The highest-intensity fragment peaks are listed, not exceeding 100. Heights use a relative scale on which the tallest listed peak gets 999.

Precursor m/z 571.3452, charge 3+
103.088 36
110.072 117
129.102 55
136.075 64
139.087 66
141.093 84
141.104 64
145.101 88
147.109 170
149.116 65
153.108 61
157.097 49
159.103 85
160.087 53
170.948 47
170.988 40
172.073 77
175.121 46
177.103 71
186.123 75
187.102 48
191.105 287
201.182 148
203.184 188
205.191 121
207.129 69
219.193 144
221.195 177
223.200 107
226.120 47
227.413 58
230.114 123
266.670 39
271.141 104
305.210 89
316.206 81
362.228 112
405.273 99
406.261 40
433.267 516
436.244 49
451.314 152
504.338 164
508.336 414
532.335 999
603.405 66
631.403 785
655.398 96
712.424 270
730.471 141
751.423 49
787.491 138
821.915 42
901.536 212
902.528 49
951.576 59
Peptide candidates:
  (itraq8)-GAVVVGNVGFGK(itraq8) | 99%
Formula: C64[13C]14H130N20[15N]2O20
Precursor error: -6.1 ppm
Backbone bonds with an ion: 11 of 11
Measured neutral mass: 1711.014 Da
Annotation: 129.102 [int. VG-CO], 157.097 [int. VG], 305.210 [whole tag], 362.228 [b(1)], 405.273 [a(2)], 433.267 [b(2)], 451.314 [y(1)], 504.338 [a(3)], 508.336 [y(2)], 532.335 [b(3)], 603.405 [a(4)], 631.403 [b(4)], 655.398 [y(3)], 712.424 [y(4)], 730.471 [b(5)], 787.491 [b(6)], 901.536 [b(7)]

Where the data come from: In terms of species, the sample is from Capra hircus. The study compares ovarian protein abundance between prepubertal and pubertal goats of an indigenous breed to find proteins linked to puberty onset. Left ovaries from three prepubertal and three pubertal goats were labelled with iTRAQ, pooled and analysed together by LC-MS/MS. Sample details: strain: Anhui white goat; material: ovary; itraq mix: prepubertal and pubertal ovaries. Digestion: trypsin. Source instrument: Q Exactive HF.